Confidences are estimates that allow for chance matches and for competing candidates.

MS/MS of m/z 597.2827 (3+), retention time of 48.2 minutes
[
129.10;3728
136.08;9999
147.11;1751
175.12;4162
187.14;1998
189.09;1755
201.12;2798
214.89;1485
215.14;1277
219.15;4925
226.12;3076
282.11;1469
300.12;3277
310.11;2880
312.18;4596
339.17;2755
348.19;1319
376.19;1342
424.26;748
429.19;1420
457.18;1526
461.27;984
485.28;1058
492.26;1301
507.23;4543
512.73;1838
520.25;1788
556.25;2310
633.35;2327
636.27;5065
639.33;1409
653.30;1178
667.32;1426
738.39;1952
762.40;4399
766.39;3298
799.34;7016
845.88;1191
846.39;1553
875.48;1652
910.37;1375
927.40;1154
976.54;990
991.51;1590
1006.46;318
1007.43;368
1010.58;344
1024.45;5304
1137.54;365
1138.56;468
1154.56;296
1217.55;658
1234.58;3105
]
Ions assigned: 136.08 [immonium Y] | 175.12 [y(1)] | 219.15 [a(2)] | 226.12 [internal PQ] | 310.11 [internal GDH] | 376.19 [y(3)] | 457.18 [internal FGDH] | 507.23 [y(4)] | 512.73 [y(8)++] | 556.25 [b(5)] | 636.27 [y(5)] | 653.30 [b(6)] | 738.39 [a(7)] | 766.39 [b(7)] | 799.34 [y(6)] | 845.88 [y(14)++] | 846.39 [y(14)++ 13C] | 910.37 [y(7)-NH3] | 927.40 [y(7)] | 991.51 [b(9)] | 1007.43 [y(8)-NH3] | 1024.45 [y(8)] | 1137.54 [y(9)] | 1154.56 [b(10)] | 1217.55 [y(10)-NH3] | 1234.58 [y(10)]
Suggested sequence: VFGDHPIPQYEMNSR - 99%
Share of listed intensity explained: 60%
Bond coverage: 10 of 14
Source protein: HAUS augmin-like complex subunit 1 (Haus1, Q8BHX1)
Location: 18-32
Taxon: Mus musculus
Measured neutral mass: 1788.826 Da

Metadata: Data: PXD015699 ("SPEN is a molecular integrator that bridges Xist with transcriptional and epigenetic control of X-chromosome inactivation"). Source species: Mus musculus. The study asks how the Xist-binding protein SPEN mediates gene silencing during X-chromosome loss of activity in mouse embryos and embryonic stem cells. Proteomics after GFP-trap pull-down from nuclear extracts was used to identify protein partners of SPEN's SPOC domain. Enzyme: trypsin. Acquisition: HCD on Q Exactive HF-X.